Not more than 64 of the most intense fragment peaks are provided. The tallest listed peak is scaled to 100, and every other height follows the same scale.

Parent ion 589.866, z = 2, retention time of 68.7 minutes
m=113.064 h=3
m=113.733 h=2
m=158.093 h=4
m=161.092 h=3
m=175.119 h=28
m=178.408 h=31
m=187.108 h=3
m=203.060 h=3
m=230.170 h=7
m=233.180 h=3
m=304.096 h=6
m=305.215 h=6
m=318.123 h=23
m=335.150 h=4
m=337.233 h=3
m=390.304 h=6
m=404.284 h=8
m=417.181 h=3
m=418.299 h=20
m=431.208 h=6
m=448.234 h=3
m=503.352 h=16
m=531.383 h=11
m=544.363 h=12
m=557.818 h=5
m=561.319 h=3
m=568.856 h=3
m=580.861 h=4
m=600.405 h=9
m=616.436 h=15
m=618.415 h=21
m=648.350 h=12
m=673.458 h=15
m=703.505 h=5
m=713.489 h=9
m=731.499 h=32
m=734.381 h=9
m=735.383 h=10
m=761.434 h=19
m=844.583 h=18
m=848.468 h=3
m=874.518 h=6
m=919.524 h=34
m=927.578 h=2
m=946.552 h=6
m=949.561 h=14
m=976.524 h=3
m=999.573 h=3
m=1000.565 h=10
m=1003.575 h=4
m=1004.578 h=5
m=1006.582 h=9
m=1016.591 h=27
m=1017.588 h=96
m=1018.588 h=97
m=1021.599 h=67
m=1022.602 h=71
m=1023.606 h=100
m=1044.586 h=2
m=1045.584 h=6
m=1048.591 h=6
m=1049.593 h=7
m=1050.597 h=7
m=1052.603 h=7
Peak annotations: {"175.119": "y1", "335.150": "y2", "448.234": "y3", "561.319": "y4", "648.350": "y5", "761.434": "y6", "418.299": "b1", "531.383": "b2", "618.415": "b3", "731.499": "b4", "844.583": "b5", "158.093": "y1-NH3", "318.123": "y2-NH3", "431.208": "y3-NH3", "600.405": "b3-H2O", "713.489": "b4-H2O", "390.304": "a1", "703.505": "a4", "580.861": "parent-H2O²⁺", "305.215": "tag ion"}
Top candidate: (tmtpro)-LISLIC(cam)R
ID confidence: very high, 99%
Calculated mass: 1177.7178 Da
Explained intensity: 25%
Bond coverage: 6 of 6
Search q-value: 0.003
From protein: Podocalyxin (PODXL, O00592)
Location: 376-382
Species: Homo sapiens
Precursor neutral mass: 1177.717 Da

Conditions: Source organism: Homo sapiens. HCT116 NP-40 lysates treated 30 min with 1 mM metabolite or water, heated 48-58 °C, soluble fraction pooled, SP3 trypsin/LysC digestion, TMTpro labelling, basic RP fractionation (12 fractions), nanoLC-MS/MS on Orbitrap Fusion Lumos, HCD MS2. Experimental condition: strain: HCT116; material: cell lysate; extract: soluble fraction after 48-58 °C heat gradient; multiplexed treatments: water control, O-acetyl-ADP-ribose, ADP-ribose, nicotinamide, NAD, AMP (1 mM each). Enzymatic digestion was performed using trypsin. Acquisition: HCD on Orbitrap Fusion Lumos.